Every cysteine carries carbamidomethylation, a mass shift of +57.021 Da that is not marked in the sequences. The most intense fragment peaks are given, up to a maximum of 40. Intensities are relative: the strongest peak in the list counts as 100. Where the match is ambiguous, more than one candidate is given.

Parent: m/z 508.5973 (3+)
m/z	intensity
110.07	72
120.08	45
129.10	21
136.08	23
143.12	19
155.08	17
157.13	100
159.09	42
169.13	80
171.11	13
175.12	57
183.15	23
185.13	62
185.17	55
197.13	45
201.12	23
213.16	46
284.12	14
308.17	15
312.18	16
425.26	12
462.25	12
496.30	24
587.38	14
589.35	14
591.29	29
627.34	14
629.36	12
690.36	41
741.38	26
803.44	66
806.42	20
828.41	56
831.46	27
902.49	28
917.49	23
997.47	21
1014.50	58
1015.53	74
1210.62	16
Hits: {"ALEPVWSNMALHR": "99%"}
PTMs: none
Chemical formula: C68H106N20O18S
Calculated mass: 1522.7715 Da
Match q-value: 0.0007
Protein: Coproheme decarboxylase (cld, A0ABY3YWL2)
Position in protein: 107-119
Taxon: Streptomyces rimosus
Precursor neutral mass: 1522.770 Da
Fragment annotation: 157.13 (a2); 169.13 (internal-PV-CO); 110.07 (imm. H); 185.13 (b2); 1014.50 (y8); 175.12 (y1); 828.41 (y7); 197.13 (internal-PV); 159.09 (imm. W); 741.38 (y6); 496.30 (y4); 997.47 (y8-NH3); 312.18 (y2); 1210.62 (y10); 627.34 (y5); 425.26 (y3)

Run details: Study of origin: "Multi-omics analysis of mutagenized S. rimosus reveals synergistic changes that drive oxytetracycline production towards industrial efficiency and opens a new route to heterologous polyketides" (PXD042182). Species of origin: Streptomyces rimosus subsp. rimosus. Conditions of this sample: material: cells. The peptides come from proteins digested with trypsin. These spectra were measured on Q Exactive HF. Charge deconvolution was applied to those fragments whose charge was readable.